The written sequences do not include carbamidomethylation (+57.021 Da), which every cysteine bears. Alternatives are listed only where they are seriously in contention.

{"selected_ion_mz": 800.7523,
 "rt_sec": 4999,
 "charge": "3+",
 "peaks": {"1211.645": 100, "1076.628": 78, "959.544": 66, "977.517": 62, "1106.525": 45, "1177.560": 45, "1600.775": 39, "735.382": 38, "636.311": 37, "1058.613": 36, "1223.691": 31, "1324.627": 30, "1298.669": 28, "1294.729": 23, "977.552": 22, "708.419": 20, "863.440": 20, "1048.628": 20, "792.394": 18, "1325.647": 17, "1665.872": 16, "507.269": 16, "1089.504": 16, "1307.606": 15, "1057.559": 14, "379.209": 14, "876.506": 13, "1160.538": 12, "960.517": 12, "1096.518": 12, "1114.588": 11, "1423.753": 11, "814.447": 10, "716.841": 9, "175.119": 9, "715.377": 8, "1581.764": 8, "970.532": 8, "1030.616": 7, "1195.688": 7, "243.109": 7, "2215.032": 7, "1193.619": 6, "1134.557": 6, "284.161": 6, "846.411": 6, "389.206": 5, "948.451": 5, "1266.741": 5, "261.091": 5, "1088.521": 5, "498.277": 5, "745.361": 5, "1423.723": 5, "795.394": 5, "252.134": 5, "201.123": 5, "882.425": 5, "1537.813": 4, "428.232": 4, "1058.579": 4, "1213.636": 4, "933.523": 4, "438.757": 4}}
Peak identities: 175.119 is y1, 379.209 is y3, 507.269 is y4, 636.311 is y5, 735.382 is y6, 863.440 is y7, 1106.525 is y9, 1177.560 is y10, 1324.627 is y11, 243.109 is b3, 498.277 is b5, 708.419 is b7, 876.506 is b9, 438.757 is b9²⁺, 977.552 is b10, 1076.628 is b11, 1223.691 is b12, 1294.729 is b13, 1537.813 is b15, 1665.872 is b16, 846.411 is y7-NH3, 1088.521 is y9-H2O, 1089.504 is y9-NH3, 1160.538 is y10-NH3, 1307.606 is y11-NH3, 959.544 is b10-H2O, 1058.613 is b11-H2O, 1048.628 is a11, 1195.688 is a12, 1266.741 is a13, 201.123 is TV internal
Proposed peptide: NGAVRPLPATVFAENQVEQGFR
ID confidence: 99%
Molecular formula: C106H166N32O32
Theoretical neutral mass: 2399.2346 Da
Precursor mass error: +0.2 ppm
Matched intensity: 60%
Bond coverage: 14 of 21
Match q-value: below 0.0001
Source protein: Uncharacterized protein (g.38094, A0A1B6GY38)
Position in protein: 267-288
Neutral mass: 2399.235 Da
Stretches of unproven order: N1-A3, V4-R5, P6-L7, P8-A9, E14-N15, G20-F21
Likely co-fragmented peptide: TSLSPGSGVVTYYLR, 2+, precursor 800.42. Ions: 389.206 is b4, 715.377 is y5, 814.447 is y6, 970.532 is y8, 1114.588 is y10, 1211.645 is y11, 1298.669 is y12

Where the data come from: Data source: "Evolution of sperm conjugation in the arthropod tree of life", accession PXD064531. Enzyme used for proteolysis: trypsin. MS instrument: Orbitrap Fusion Lumos.